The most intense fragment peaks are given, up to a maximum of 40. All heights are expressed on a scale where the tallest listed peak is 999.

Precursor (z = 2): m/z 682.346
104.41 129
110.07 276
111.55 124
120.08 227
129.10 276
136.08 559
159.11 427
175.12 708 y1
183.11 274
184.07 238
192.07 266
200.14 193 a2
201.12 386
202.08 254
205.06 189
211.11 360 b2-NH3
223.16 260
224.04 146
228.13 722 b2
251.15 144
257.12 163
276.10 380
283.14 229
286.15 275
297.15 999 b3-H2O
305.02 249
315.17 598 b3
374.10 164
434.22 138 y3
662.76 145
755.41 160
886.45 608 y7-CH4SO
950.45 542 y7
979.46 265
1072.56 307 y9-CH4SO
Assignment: LNSVM[Oxidation]QQLMQR
Estimated confidence: 98%
Theoretical neutral mass: 1362.6748 Da; Cleavages seen: 5 of 10; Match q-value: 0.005; Protein: Surfactin synthase subunit 1 (srfAA, P27206); Location: 2140-2150; Taxon: Bacillus subtilis; Observed mass: 1362.677 Da; Order taken from the database: L1-N2, M5-L8, M9-Q10

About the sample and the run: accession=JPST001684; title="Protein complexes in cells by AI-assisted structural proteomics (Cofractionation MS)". The sample comes from Bacillus subtilis subsp. subtilis str. 168. Sample details: strain: 168. Proteolysis: trypsin. Mass spectrometer used: Q Exactive.